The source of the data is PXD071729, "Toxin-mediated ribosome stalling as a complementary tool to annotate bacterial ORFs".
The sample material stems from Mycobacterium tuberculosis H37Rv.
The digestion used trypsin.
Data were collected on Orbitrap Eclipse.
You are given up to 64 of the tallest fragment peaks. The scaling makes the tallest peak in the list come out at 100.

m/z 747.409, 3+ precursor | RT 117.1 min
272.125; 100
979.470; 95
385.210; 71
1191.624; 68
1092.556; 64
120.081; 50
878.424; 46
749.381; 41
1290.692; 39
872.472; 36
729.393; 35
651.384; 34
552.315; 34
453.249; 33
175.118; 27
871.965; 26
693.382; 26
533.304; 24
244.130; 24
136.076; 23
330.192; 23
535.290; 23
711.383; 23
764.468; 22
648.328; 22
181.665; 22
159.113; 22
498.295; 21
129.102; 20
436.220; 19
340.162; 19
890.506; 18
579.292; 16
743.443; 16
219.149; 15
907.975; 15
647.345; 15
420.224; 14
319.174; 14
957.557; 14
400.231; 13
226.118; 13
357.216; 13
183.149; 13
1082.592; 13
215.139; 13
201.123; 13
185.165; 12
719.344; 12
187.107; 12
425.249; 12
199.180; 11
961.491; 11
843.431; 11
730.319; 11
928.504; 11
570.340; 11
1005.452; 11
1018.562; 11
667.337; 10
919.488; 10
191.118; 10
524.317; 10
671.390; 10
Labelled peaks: 175.118: y1 | 319.174: y3 | 420.224: y4 | 533.304: y5 | 648.328: y6 | 749.381: y7 | 878.424: y8 | 979.470: y9 | 1092.556: y10 | 1191.624: y11 | 1290.692: y12 | 871.965: y17^2+ | 928.504: y18^2+ | 272.125: b3 | 385.210: b4 | 498.295: b5 | 693.382: y13-H2O^2+ | 244.130: a3 | 357.216: a4 | 215.139: internal IT | 226.118: internal PGA | 340.162: internal PGAN | 453.249: internal PGANL | 552.315: internal PGANLV | 872.472: y17^2+ 13C
Interpretation: DGVIIPGANLVVITETDLTGSR
Estimated confidence: very high
Lower-ranked matches: -
Modified residues: none | Formula: C97H166N26O34 | Calculated mass: 2239.2060 Da | Matched intensity: 58% | Bond coverage: 14 of 21 | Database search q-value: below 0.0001 | Taxon: Mycobacterium tuberculosis | Neutral mass: 2239.205 Da